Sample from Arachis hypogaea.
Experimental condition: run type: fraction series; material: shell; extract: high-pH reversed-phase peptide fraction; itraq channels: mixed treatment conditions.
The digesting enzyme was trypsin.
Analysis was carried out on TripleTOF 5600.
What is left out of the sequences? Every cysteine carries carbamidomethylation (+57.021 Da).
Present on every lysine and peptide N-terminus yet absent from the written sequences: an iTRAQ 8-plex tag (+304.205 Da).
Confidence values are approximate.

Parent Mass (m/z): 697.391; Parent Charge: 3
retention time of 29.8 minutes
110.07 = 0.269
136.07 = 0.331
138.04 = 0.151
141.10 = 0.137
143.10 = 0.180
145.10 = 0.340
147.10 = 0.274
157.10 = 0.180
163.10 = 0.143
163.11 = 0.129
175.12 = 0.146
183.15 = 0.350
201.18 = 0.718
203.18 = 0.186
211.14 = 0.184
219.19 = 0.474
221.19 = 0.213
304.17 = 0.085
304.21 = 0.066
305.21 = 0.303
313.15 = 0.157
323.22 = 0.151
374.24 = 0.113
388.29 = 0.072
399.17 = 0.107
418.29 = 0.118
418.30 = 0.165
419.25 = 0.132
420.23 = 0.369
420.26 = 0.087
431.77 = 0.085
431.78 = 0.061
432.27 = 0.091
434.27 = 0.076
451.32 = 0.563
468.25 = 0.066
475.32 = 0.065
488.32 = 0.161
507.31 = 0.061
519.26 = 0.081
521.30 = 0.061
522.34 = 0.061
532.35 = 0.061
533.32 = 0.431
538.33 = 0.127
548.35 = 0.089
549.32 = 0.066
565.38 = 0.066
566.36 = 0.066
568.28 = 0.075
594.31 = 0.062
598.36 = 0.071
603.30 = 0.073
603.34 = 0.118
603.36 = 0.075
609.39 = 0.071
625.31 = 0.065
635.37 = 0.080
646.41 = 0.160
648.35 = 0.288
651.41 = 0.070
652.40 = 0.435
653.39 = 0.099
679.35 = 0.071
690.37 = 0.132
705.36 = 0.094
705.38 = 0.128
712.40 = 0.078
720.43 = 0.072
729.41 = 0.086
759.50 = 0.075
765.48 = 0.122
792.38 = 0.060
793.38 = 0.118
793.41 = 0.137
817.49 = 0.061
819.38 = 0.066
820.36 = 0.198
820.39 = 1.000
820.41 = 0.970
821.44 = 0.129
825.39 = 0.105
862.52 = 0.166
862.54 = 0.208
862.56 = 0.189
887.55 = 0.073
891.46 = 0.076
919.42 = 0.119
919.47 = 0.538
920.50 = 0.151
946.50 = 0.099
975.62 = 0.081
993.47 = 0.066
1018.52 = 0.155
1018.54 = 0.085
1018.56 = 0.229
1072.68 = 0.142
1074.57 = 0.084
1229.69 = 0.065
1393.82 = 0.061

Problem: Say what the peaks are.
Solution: y1 +K = 451.32, y3 +SN = 652.40, y4 +I = 765.48, y5 +P = 862.54, y5++ = 431.77, y6 +L = 975.62, y6++ = 488.32, y7 +P = 1072.68, b1 +L = 418.30, b2 +D = 533.32, b3 +D = 648.35, b4 +G = 705.38, b5 +D = 820.39, b6 +V = 919.47, b7 +V = 1018.54, y3-NH3 = 635.37, y4-H2O++ = 374.24, y5++ M+1 = 432.27

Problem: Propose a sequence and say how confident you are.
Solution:
- LDDGDVVPLPISNK (confidence 99%)

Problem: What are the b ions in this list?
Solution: b1, b2, b3, b4, b5, b6 and b7.

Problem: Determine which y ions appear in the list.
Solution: y1, y3, y4, y5, y6 and y7.

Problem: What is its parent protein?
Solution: AP-3 complex subunit delta (Ahy_A03g014230, A0A445DX80), residues 816 to 829 (shared; other genes: 1).

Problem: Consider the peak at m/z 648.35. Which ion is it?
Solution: The peak at m/z 648.35 is b3: the first 3 residues (LDD), charge 1+.